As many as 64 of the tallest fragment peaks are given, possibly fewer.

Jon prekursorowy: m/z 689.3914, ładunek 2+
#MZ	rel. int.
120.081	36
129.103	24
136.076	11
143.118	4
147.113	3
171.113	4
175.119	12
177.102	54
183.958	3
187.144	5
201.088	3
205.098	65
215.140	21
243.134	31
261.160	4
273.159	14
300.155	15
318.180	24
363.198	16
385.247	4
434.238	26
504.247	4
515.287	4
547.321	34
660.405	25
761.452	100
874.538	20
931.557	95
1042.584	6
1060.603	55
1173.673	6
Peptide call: GFIEGITLLASTR (0.50); or GFLEGITLLASTR (0.50)
Neutral mass: 1376.768 Da
Ions assigned, assuming the first:
120.081 → imm. F
143.118 → internal GI-CO
171.113 → internal GI
175.119 → y1
177.102 → a2
187.144 → internal IT-CO
205.098 → b2
215.140 → internal IT
243.134 → internal IE
261.160 → internal FI
300.155 → internal IEG
318.180 → b3
363.198 → y3
385.247 → internal GITL
434.238 → y4
504.247 → b5
547.321 → y5
660.405 → y6
761.452 → y7
874.538 → y8
931.557 → y9
1042.584 → y10-H2O
1060.603 → y10

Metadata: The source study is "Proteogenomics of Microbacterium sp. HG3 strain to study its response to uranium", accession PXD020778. Source organism: Microbacterium sp. Sample details: strain: HG3. The proteins underwent trypsin digestion. The measurements were made on Q Exactive HF.